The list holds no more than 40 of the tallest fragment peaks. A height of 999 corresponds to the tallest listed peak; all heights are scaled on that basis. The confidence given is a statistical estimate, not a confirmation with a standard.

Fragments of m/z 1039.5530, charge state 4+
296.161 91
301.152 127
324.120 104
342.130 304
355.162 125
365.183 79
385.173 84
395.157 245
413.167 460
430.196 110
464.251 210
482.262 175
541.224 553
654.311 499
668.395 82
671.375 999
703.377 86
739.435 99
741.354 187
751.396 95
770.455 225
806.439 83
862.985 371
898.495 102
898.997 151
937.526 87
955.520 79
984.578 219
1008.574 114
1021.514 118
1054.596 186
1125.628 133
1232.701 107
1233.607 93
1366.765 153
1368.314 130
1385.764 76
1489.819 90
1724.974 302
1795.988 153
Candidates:
#1 (-17.03)-QETAQISSNPPTSVPTAPALSSVIAPK(+114.04)NSTVTLVPEQIGK	90%
Modified residues: cyclisation to pyroglutamate on the N-terminus and a diglycine remnant of ubiquitin on K27 | Precursor error: +2.0 ppm | Matched intensity: 76% | Bond coverage: 12 of 39 | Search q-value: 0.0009 | From protein: TOM1-like protein 1 (TOM1L1, O75674) | Protein's organism: Homo sapiens | Residues whose order the peaks leave open: Q1-T3, S8-V14, P15-I24, P26-K27, N28-V31, T32-L33, P35-K40
Interpreted peaks: y6 = 671.375, y7 = 770.455, y9 = 984.578, y13 = 1385.764, y15 = 1724.974, y15^2 = 862.985, y16 = 1795.988, y16^2 = 898.495, y26^2 = 1366.765, b3 = 342.130, b4 = 413.167, b5 = 541.224, b6 = 654.311, b7 = 741.354, b3-18 = 324.120, b4-18 = 395.157, a4 = 385.173, int PPT = 296.161, int TAQ = 301.152, int PEQ = 355.162, int ETAQ = 430.196, int PPTSV = 482.262, y16^2 iso1 = 898.997

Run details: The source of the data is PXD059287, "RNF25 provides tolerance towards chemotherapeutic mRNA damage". Material from Homo sapiens was analysed. Sample details: strain: HAP1; material: cells; dose: 5 µM; time: 4 hours; extract: diGly (ubiquitin remnant) peptide enrichment. Proteolysis was carried out with trypsin. These are HCD spectra acquired on Q Exactive Plus.